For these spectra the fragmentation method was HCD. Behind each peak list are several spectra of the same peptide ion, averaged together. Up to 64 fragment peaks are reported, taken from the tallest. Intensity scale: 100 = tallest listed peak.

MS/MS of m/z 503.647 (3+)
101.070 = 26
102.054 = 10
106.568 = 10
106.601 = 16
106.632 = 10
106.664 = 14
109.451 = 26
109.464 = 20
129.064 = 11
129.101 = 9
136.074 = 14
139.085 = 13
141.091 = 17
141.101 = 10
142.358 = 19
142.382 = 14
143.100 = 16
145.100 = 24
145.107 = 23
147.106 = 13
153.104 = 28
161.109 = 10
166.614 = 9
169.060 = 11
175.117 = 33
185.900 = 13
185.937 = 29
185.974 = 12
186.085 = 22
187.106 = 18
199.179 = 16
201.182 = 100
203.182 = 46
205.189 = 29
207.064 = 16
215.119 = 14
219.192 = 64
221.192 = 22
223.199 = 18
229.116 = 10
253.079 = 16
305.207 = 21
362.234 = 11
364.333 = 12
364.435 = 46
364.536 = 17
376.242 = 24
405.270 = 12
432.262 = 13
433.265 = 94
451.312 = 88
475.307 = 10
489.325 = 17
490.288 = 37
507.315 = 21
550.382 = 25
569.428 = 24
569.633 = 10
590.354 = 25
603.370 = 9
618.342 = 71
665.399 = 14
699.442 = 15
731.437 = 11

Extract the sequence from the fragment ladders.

The precursor at m/z 503.647, charge 3+, has a neutral mass of 1507.919 Da.

y series, reading in from the C-terminus, initial value water plus a proton (19.018):
y1 451.312: +432.294 = K(+304.21)
y2 550.382: +99.070 = V
y3 665.399: +115.017 = D
From the last y ion to the whole peptide (MH+): 843.53 = unidentified residues

b-ion series, N-terminus onward, starting at 1.007 (a proton):
b1 433.265: +432.258 = Q with the terminal +304.21
b2 490.288: +57.023 = G
b3 618.342: +128.054 = Q
b4 731.437: +113.095 = L/I

Given the precursor mass, the b ion at 731.437 and the y ion at 665.399 break bonds that are 113.10 apart: L/I

Answer: the peptide is [iTRAQ8plex]-QGQLLDVK[iTRAQ8plex], with calculated mass 1507.918 Da. The masses do not tell L from I, so that choice is not read from the ladders.

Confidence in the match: 0.99
What each peak is: 433.27: b1, 451.31: y1, 618.34: b3, 490.29: b2, 101.07: immonium Q, 590.35: a3, 550.38: y2, 305.21: cleaved tag, 665.40: y3, 405.27: a1, 731.44: b4